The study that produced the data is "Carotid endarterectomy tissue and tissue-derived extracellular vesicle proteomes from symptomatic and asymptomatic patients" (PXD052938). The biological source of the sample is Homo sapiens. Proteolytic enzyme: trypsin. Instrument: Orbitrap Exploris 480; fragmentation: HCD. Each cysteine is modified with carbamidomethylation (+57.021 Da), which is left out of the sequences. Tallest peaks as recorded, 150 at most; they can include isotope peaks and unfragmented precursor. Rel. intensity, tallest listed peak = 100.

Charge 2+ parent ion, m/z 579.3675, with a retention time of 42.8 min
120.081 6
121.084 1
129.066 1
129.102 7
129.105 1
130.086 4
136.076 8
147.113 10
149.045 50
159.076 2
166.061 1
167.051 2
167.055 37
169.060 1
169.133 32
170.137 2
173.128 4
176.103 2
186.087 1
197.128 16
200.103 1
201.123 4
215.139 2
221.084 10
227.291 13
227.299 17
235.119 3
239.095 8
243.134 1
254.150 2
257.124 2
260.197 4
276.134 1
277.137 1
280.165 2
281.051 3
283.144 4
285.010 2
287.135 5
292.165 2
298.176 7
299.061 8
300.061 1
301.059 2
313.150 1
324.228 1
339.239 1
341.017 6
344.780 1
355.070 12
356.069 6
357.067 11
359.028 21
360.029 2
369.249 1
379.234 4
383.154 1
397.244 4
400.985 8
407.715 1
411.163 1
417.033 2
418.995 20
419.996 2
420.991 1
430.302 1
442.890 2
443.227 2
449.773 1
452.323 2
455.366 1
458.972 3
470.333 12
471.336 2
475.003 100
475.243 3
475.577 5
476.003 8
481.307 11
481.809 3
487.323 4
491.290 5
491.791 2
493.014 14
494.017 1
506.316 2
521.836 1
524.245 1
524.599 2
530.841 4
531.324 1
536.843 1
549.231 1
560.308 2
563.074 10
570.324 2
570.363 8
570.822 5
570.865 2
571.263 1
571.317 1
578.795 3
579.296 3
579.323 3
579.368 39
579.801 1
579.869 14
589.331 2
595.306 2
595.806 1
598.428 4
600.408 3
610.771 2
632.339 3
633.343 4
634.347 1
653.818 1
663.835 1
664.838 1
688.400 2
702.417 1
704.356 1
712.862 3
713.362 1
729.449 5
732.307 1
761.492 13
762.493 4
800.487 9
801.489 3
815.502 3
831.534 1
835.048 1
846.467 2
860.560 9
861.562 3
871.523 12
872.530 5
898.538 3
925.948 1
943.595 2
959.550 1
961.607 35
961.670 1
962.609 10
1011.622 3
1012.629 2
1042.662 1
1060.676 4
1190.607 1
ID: VPISYPKILK
Confidence: 75%
Observed mass: 1156.720 Da
Identified fragments: y1 = 147.113, y2 = 260.197, y5 = 598.428, y6 = 761.492, y8 = 961.607, y8^2 = 481.307, b2 = 197.128, b4 = 397.244, b5 = 560.308, b8 = 898.538, b8^2 = 449.773, b9 = 1011.622, b9^2 = 506.316, y1-H2O = 129.102, y1-NH3 = 130.086, y8-H2O = 943.595, b4-H2O = 379.234, a2 = 169.133, a4 = 369.249, prec-H2O^2 = 570.363, prec^2 = 579.368, int. PIS-H2O = 280.165, int. PIS = 298.176, int. PKI = 339.239, int. PKIL = 452.323, Imm-Y = 136.076, a2 iso1 = 170.137, y8^2 iso1 = 481.809, prec-H2O^2 iso1 = 570.865, prec^2 iso1 = 579.869, y6 iso1 = 762.493, y8 iso1 = 962.609, b9 iso1 = 1012.629
Likely interfering peptide: TGQAAELGGLLK (2+, m/z 579.33): b2 = 159.076, b3 = 287.135, y4 = 430.302, y5 = 487.323, y6 = 600.408, y7 = 729.449, y8 = 800.487, y9 = 871.523